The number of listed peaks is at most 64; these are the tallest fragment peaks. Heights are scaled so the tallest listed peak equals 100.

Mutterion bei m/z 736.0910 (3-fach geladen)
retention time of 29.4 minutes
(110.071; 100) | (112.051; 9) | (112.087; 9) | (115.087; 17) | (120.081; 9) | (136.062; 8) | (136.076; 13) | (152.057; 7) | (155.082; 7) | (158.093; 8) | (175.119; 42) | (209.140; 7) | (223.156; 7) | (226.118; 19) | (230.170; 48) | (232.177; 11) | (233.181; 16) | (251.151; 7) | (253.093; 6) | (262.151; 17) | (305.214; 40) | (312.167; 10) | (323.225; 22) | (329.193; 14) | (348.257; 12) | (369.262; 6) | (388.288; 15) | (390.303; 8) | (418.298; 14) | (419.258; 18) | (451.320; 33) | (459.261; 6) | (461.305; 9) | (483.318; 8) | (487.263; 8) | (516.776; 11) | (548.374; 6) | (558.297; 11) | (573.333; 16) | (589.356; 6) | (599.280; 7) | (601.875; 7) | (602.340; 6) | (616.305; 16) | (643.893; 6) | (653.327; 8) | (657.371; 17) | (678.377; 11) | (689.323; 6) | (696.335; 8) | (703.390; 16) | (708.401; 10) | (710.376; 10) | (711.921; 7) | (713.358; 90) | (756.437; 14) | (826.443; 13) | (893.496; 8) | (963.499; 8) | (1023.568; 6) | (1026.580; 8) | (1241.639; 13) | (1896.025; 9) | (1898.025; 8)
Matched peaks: 110.071: imm(H), 112.087: imm(R-17), 136.076: imm(Y), 158.093: y1-17, 175.119: y1, 305.214: tag ion, 312.167: y3-17, 329.193: y3, 369.262: b1^2+, 483.318: b3^2+, 487.263: y5, 558.297: y6, 657.371: y7, 756.437: y8, 893.496: y9, 1241.639: y12
First choice: (+304.21)-K(+304.21)LDYGQHVVAGTPGR (99%)
Formula: C86[13C]14H162N24[15N]4O27; Error: -0.2 ppm; Cleavages seen: 9 of 14; Protein: Eukaryotic initiation factor 4A-III (EIF4A3, P38919)

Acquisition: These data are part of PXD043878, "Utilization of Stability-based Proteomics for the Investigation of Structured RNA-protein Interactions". Sample species: Homo sapiens. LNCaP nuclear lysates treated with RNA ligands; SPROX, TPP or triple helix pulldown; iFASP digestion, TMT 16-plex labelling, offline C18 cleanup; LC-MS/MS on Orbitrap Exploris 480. Conditions of this sample: strain: LNCaP; material: nuclear lysate. Proteolysis was carried out with trypsin. Spectra were acquired by HCD fragmentation; the instrument was Orbitrap Exploris 480.